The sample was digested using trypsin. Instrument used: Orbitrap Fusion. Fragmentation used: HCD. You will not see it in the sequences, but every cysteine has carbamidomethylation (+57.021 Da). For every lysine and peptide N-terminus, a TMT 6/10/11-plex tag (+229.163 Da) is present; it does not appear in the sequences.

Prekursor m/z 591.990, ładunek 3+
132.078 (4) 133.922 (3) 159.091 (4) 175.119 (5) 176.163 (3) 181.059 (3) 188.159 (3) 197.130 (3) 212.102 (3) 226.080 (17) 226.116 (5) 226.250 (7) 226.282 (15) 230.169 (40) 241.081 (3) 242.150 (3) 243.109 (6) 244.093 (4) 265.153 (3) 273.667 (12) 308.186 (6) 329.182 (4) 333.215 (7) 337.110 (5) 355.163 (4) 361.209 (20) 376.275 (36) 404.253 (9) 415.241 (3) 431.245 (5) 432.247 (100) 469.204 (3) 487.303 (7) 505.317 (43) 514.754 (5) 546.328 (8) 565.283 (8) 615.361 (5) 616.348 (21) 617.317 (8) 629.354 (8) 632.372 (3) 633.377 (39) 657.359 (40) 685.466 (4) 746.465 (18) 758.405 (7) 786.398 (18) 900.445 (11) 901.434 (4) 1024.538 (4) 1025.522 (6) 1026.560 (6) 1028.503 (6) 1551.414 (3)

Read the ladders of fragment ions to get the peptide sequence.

With a charge of 3+, the precursor at m/z 591.990 amounts to 1772.948 Da as a neutral molecule.

Stepping through the y ions from the C-terminus, beginning from water plus a proton (19.018):
y1 376.275: +357.257 = K(+229.16)
y2 505.317: +129.042 = E
y3 633.377: +128.060 = Q
y4 746.465: +113.088 = L/I
Last y -> MH+ (whole peptide): 1027.49 = a stretch of undetermined residues

b ions, from the N-terminus, starting at a proton (1.007):
b1 361.209: +360.202 = M with the terminal +229.16
b2 432.247: +71.038 = A
b4 657.359: +225.112 = tentatively P + Q, order unknown
b5 786.398: +129.039 = E
b6 900.445: +114.047 = N
b7 1028.503: +128.058 = Q

From these steps alone: MA<225.112>ENQLQEK. I and L are not distinguished.

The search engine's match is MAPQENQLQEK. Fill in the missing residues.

225.112: PQ, 225.111 by calculation
Whole peptide: calculated 1772.950 Da, measured 1772.948.

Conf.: firm
Annotated peaks: 226.080: int(EN-H2O); 230.169: whole tag; 242.150: int(QL); 243.109: int(NQ); 244.093: int(EN); 308.186: y3-H2O++; 333.215: a1+; 355.163: int(PQE); 361.209: b1+; 376.275: y1+; 404.253: a2+; 432.247: b2+; 469.204: int(PQEN); 487.303: y2-H2O+; 505.317: y2+; 615.361: y3-H2O+; 616.348: y3-NH3+; 633.377: y3+; 657.359: b4+; 746.465: y4+; 758.405: a5+; 786.398: b5+; 900.445: b6+; 1028.503: b7+